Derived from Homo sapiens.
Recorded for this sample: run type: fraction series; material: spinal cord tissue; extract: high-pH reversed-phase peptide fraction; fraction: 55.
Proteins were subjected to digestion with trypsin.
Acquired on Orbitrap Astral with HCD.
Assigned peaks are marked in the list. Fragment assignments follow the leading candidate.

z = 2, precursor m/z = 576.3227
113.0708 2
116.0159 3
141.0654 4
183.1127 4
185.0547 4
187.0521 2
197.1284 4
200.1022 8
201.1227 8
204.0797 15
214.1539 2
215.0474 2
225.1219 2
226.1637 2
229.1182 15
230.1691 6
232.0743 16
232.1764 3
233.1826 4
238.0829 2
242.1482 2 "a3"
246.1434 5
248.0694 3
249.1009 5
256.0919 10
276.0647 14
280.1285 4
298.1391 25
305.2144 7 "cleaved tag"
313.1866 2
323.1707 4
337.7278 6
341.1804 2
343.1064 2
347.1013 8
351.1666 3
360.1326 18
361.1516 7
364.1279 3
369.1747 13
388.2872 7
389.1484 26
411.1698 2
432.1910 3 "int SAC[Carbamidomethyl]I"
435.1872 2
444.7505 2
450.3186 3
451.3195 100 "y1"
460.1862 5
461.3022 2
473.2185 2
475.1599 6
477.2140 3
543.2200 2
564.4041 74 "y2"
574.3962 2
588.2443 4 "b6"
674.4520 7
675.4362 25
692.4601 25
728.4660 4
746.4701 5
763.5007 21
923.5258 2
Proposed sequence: [Acetyl]-AGVSAC[Carbamidomethyl]IK[TMTpro]
Assignment confidence: 90%
PTMs: acetylation on the N-terminus, carbamidomethylation on C6 and a TMTpro tag on K8; Elemental formula: C43[13C]7H87N11[15N]2O15S; Precursor mass error: -2.8 ppm; Cleavages seen: 2 of 7; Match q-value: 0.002; Source protein: Tetraspanin-8 (TSPAN8, P19075); Protein positions: 2-9; Protein's organism: Homo sapiens; Neutral mass: 1150.631 Da; Stretches of unproven order: A1-C6